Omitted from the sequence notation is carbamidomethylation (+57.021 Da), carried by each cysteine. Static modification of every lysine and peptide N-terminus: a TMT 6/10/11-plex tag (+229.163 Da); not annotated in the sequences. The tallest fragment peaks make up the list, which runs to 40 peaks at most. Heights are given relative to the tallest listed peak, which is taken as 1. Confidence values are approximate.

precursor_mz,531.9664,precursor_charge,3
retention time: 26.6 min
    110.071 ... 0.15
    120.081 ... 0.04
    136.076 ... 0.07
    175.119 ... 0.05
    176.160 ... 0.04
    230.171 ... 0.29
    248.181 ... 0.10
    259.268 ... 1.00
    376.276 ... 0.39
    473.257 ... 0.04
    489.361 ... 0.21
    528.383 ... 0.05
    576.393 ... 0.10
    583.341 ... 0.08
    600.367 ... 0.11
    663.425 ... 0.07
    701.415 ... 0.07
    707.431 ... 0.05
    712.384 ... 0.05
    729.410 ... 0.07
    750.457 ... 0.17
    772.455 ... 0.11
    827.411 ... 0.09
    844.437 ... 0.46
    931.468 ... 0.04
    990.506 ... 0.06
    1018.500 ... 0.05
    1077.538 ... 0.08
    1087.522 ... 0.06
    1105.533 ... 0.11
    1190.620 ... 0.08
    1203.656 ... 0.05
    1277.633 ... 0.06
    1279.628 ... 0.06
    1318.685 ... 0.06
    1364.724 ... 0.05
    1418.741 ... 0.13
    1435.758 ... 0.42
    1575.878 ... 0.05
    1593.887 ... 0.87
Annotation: 376.276: y1 +K | 489.361: y2 +L | 576.393: y3 +S | 663.425: y4 +S | 750.457: y5 +S | 600.367: b3 +VRD | 729.410: b4 +E | 844.437: b5 +N[+0.9840] | 931.468: b6 +S | 1018.500: b7 +S | 1105.533: b8 +S | 583.341: b3-NH3 | 712.384: b4-NH3 | 827.411: b5-NH3 | 1087.522: b8-H2O | 701.415: a4 | 990.506: a7 | 1077.538: a8 | 1593.887: parent | 230.171: whole tag
Best hit: VRDEN[+0.9840]SSSLK [99%]
Elemental formula: C61[13C]8H118N16[15N]2O24
Intensity explained: 56%
Bonds covered: 7 of 9
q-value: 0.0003
Observed mass: 1592.877 Da

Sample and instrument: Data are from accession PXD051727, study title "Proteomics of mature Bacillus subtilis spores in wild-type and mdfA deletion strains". Taxon: Bacillus subtilis PY79. Sample details: strain: PY79; material: mature spores; extract: high pH reversed-phase peptide fraction; fraction: 2. The sample was digested using trypsin. The peptides were measured on Orbitrap Fusion.